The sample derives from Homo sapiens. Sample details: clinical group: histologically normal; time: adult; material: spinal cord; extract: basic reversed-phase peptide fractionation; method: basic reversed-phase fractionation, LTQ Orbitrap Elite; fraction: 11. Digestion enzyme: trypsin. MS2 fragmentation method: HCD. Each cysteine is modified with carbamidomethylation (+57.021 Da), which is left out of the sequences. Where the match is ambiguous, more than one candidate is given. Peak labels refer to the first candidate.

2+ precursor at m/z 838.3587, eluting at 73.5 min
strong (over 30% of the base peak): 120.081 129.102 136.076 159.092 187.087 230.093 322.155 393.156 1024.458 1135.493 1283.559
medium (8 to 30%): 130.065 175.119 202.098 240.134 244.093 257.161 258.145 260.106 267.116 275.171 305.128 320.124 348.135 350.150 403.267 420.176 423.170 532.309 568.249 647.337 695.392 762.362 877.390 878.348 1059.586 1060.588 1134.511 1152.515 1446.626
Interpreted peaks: y2 +QK 275.171, y3 +K 403.267, y4 +E 532.309, y5 +D 647.337, y6 +D 762.362, y7 +D 877.390, y8 +F 1024.458, y9 +Q 1152.515, y10 +M 1283.559, y11 +Y 1446.626, b1 +[+43.0058]-W 230.093, b2 +Y 393.156, y1-H2O 129.102, y2-H2O 257.161, y2-NH3 258.145, y9-H2O 1134.511, y9-NH3 1135.493, y9-NH3(2+) 568.249, a1 202.098, int MQ 260.106, int YMQ 423.170, Imm-F 120.081, Imm-Y 136.076, Imm-W 159.092
Ranking:
1. [+43.0058]-WYMQFDDDEKQK	99%
Elemental formula: C74H102N18O25S; Precursor error: +2.6 ppm; Matched intensity: 67%; Cleavages seen: 10 of 11; Protein match: AP-2 complex subunit sigma (AP2S1, P53680); Position in protein: 19-30; Protein's organism: Homo sapiens; Neutral mass: 1674.703 Da; Order not fixed by the main ion series: Q11-K12